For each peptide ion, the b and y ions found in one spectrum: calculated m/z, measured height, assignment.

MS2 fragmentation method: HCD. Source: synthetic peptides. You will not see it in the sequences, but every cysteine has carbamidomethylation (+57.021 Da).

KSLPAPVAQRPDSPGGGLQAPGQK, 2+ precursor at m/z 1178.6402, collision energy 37
147.113  3 y1
216.134  2 b2
275.171  7 y2
329.218  5 b3
332.193  15 y3
429.246  100 y4
497.308  5 b5
500.283  22 y5
628.341  2 y6
693.429  2 b7
741.425  1 y7
798.447  3 y8
808.431  1 b17++
864.973  2 b18++
892.525  1 b9
912.490  1 y10
929.003  4 b19++
930.490  4 y19++
964.521  2 b20++
1009.543  4 y11
1014.535  8 y21++
1048.626  5 b10
1071.077  2 y22++
1096.575  8 y12
1105.587  1 b23++
1114.593  2 y23++
1260.706  26 b12
1308.654  2 y14
1347.738  3 b13
1464.755  1 y15
1501.812  2 b15
1558.834  1 b16
1663.851  3 y17
1728.939  2 b18
1856.998  3 b19

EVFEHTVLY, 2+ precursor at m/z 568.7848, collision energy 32
182.081  100 y1
229.118  13 b2
295.165  33 y2
372.172  2 b6++
376.187  2 b3
632.340  4 y5
642.288  13 b5
743.336  30 b6
761.383  2 y6
842.404  25 b7
908.451  8 y7
955.488  13 b8

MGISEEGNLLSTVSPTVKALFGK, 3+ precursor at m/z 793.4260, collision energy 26
147.113  1 y1
189.069  24 b2
204.134  4 y2
302.153  18 b3
351.203  4 y3
389.185  6 b4
432.271  1 y8++
464.287  1 y4
480.797  10 y9++
518.228  4 b5
524.313  12 y10++
535.324  3 y5
573.848  3 y11++
624.372  3 y12++
647.271  4 b6
663.419  3 y6
667.888  12 y13++
724.430  13 y14++
780.972  6 y15++
818.335  3 b8
837.993  5 y16++
863.535  1 y8
866.504  33 y17++
931.025  33 y18++
960.588  20 y9
995.546  26 y19++
1039.062  100 y20++
1044.503  3 b10
1047.620  24 y10
1095.604  6 y21++
1116.583  1 b22++
1124.115  23 y22++
1131.535  1 b11
1146.688  6 y11
1232.583  1 b12
1247.736  4 y12
1334.768  12 y13
1447.852  4 y14

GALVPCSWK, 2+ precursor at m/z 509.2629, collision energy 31
129.066  3 b2
147.113  2 y1
242.150  52 b3
333.192  3 y2
339.157  15 y5++
341.218  4 b4
388.692  2 y6++
420.224  8 y3
580.255  5 y4
677.308  100 y5
776.376  15 y6
889.460  3 y7

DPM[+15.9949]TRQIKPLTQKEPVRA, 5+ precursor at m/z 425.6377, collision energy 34
213.087  2 b2
221.642  24 y4++
246.156  12 y2
345.224  12 y3
350.211  2 y6++
414.240  1 y7++
442.277  100 y4
464.764  7 y8++
503.303  3 y13+++
521.306  2 y9++
569.833  7 y10++
571.320  13 y5
699.415  4 y6
827.473  1 y7
928.521  1 y8

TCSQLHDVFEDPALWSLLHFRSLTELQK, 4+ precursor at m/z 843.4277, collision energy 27
147.113  12 y1
262.086  20 b2
275.171  4 y2
421.677  9 b7++
544.745  6 b9++
586.661  6 y14+++
609.266  7 b10++
624.356  8 y15+++
629.849  12 y10++
666.780  30 b11++
680.386  49 y17+++
686.391  13 y11++
715.306  14 b12++
718.728  11 y18+++
742.933  12 y12++
750.825  20 b13++
786.449  48 y13++
807.367  14 b14++
879.489  100 y14++
936.031  41 y15++
941.415  15 b8
965.511  10 y24+++
971.549  16 y16++
1020.075  42 y17++
1037.208  19 y26+++
1077.589  20 y18++
1217.526  15 b10
1332.552  29 b11

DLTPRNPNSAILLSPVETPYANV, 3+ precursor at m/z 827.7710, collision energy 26
118.086  16 y1
229.118  21 b2
232.129  38 y2
330.166  20 b3
427.219  15 b4
533.767  65 b10++
563.282  61 y5
590.309  100 b11++
646.852  89 b12++
664.330  28 y6
697.363  16 b6
703.394  18 b13++
746.910  59 b14++
989.494  61 y9
1066.528  45 b10
1076.526  36 y10
1127.097  17 y21++
1179.612  42 b11
1292.696  17 b12